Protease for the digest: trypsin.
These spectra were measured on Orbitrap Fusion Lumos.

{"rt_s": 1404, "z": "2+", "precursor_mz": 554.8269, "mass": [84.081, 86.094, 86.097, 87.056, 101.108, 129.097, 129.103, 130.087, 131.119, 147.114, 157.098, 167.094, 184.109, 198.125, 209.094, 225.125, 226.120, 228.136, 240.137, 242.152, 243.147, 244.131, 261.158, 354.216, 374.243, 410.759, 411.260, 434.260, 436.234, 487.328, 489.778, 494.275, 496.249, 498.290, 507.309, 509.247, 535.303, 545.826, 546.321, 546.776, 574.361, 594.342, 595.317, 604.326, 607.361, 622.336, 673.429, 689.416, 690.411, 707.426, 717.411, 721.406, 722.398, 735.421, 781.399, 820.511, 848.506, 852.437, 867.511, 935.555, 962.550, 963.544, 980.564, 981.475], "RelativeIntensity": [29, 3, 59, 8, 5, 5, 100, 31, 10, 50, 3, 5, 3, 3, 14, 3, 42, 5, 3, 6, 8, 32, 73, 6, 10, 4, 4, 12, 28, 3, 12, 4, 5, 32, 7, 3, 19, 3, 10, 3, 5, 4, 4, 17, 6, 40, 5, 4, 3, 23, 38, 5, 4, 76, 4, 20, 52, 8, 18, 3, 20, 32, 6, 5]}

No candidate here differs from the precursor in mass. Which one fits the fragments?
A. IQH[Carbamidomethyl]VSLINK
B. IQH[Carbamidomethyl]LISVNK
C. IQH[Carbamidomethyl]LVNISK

Option A: IQH[Carbamidomethyl]VSLINK. A count of matched b and y ions gives 16 for A, 10 for B and 8 for C.

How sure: very likely
Fragment ions: 84.081 imm. K-17, 86.097 imm. L/I, 87.056 imm. N, 101.108 imm. K, 129.103 y1-18, 130.087 y1-17, 147.114 y1, 225.125 b2-17, 228.136 IN internal, 242.152 b2, 243.147 y2-18, 244.131 y2-17, 261.158 y2, 374.243 y3, 434.260 y7^2, 436.234 b3, 487.328 y4, 489.778 y8-17^2, 494.275 H[Carbamidomethyl]VSL internal, 498.290 y8^2, 507.309 a4, 509.247 QH[Carbamidomethyl]VS internal, 535.303 b4, 545.826 precursor-18^2, 546.321 precursor-17^2, 574.361 y5, 594.342 a5, 604.326 b5-18, 622.336 b5, 673.429 y6, 707.426 a6, 717.411 b6-18, 735.421 b6, 820.511 a7, 848.506 b7, 867.511 y7, 962.550 b8